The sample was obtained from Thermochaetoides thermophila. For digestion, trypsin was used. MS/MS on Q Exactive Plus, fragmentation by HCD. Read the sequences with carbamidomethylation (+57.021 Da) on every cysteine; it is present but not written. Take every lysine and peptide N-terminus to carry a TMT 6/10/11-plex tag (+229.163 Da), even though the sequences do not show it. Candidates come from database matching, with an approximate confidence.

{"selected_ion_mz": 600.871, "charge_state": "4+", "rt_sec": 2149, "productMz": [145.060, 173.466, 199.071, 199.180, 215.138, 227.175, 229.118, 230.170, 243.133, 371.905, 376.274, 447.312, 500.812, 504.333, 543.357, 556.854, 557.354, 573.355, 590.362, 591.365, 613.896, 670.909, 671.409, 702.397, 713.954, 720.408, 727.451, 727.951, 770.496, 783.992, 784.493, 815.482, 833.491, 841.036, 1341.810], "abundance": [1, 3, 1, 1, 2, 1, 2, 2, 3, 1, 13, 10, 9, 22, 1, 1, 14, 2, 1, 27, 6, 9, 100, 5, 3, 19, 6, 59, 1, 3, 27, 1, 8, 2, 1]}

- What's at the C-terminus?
  Lysine, symbol K.

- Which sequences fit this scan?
  GKLNELIDIIIESGAK, confident, 99%

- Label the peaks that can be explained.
  internal SG at 145.060, internal LI-CO at 199.180, internal EL-CO at 215.138, internal LI at 227.175, internal ID at 229.118, cleaved tag at 230.170, internal EL at 243.133, y1 at 376.274, y2 at 447.312, b5++ at 500.812, y3 at 504.333, b6++ at 557.354, y4-H2O at 573.355, y4 at 591.365, b7++ at 613.896, b8++ at 671.409, y5-H2O at 702.397, y5 at 720.408, b9++ at 727.951, b10++ at 784.493, y6-H2O at 815.482, y6 at 833.491, b11++ at 841.036, b8 at 1341.810

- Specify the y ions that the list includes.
  y1, y2, y3, y4, y5 and y6.

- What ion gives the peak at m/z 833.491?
  The m/z 833.491 peak is y6, meaning the last 6 residues (IESGAK), charge 1+.

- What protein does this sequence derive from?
  2-nitropropane dioxygenase-like protein (CTHT_0038630, G0S8M6, Chaetomium thermophilum), residues 98 to 113.

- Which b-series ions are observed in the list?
  b5, b6, b7, b8, b9, b10 and b11.